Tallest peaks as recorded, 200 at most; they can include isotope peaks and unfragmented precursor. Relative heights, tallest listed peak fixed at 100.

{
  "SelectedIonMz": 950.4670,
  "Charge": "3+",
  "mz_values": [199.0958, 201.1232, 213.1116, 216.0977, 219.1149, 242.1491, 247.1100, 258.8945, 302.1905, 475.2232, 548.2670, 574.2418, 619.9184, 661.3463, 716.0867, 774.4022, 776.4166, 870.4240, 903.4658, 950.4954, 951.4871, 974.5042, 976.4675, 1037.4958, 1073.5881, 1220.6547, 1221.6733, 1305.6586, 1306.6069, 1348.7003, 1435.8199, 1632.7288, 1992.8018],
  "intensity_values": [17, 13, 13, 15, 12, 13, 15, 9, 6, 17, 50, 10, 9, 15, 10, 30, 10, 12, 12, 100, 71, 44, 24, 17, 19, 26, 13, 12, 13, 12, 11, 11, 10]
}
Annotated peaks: 548.2670 [y(5)], 661.3463 [y(6)], 903.4658 [y(8)], 974.5042 [y(9)], 1073.5881 [y(10)], 1220.6547 [y(11)], 1348.7003 [y(12)], 247.1100 [b(2)], 475.2232 [b(4)], 201.1232 [y(2)-NH3], 219.1149 [a(2)], 216.0977 [SQ internal], 242.1491 [LQ internal]
Sequences that fit: {"M(ox)VVEWLSDPADELQFVAEILSQDAK": "very likely"}
Molecular formula: C127H197N29O43S
Backbone bonds with an ion: 9 of 24
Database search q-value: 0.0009
Source protein: Protein farnesyltransferase/geranylgeranyltransferase type-1 subunit alpha (fnta, A1L1V1)
Residues: 152-176
Organism: Danio rerio
Observed mass: 2848.379 Da

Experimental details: The biological material was derived from Danio rerio. Homogenized mandible tissue protein (200 µg) digested by FASP with LysC and trypsin, C18 desalted; nanoUPLC 180 min reversed-phase gradient on Q Exactive HF, positive ESI, Top15 data-dependent HCD. Recorded for this sample: material: regenerating mandible tissue. The protease used was trypsin. Tandem mass spectra were obtained on Q Exactive HF. Fragment peaks have been charge-reduced to 1+ wherever their charge could be determined.